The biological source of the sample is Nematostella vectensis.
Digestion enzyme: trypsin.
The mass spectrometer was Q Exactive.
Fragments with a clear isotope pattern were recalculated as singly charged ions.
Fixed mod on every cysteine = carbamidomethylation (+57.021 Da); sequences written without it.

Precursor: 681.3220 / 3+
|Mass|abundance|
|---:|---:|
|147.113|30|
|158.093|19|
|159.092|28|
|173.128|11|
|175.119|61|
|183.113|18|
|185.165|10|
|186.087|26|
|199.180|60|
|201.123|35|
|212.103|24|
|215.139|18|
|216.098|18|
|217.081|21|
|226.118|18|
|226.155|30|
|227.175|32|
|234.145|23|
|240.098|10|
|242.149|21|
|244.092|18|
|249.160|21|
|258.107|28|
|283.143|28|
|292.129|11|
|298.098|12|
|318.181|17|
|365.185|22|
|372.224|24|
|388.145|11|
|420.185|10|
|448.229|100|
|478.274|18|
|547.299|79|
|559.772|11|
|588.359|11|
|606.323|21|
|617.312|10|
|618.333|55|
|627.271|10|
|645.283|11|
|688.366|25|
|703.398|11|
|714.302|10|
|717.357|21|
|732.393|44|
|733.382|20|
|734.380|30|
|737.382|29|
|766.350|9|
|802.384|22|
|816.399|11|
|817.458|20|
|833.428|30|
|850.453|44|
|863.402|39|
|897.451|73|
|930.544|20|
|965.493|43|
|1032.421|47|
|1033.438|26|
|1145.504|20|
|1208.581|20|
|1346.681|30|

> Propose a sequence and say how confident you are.
#1 HCFSLSGQDLYQQIMSK, near certain

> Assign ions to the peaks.
y1 = 147.113; y2 = 234.145; b2 = 298.098; y3 = 365.185; internal-SGQD = 388.145; internal-YQQ = 420.185; y4 = 478.274; y5 = 606.323; b5-H2O = 627.271; b5 = 645.283; b6-H2O = 714.302; y6-NH3 = 717.357; y6 = 734.380; y7 = 897.451; b9 = 1032.421; b10 = 1145.504